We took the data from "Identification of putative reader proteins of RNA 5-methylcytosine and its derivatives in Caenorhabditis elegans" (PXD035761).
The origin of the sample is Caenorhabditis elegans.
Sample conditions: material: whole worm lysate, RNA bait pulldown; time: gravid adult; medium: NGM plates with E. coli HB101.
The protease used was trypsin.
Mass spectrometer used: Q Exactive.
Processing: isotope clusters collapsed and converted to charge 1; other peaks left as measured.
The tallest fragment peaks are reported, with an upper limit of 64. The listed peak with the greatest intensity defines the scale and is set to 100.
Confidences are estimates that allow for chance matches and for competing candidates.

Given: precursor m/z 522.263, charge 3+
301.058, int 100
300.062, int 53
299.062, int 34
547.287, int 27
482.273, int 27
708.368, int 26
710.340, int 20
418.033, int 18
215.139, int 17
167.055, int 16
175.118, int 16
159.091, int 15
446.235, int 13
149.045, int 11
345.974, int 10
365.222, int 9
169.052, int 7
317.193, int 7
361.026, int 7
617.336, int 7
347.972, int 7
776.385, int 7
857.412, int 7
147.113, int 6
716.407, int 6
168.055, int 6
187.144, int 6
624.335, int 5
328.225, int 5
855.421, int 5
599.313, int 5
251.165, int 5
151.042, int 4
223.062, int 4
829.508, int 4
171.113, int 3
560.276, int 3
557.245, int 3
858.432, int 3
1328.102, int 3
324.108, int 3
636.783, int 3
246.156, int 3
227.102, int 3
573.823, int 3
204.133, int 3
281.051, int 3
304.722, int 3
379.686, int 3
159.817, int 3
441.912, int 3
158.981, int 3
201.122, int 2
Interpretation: RPLDPEFYTEAAR (99%)
Chemical formula: C70H105N19O22; Theoretical neutral mass: 1563.7682 Da; Share of listed intensity explained: 26%; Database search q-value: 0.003; Protein match: Serine/threonine-protein phosphatase Pgam5, mitochondrial (pgam-5, Q09422); Order not fixed by the main ion series: R1-D4, P5-E6
Fragment matches:
175.118	y1
246.156	y2
317.193	y3
446.235	y4
482.273	b4
547.287	y5
560.276	b9^2
708.368	b6
710.340	y6
857.412	y7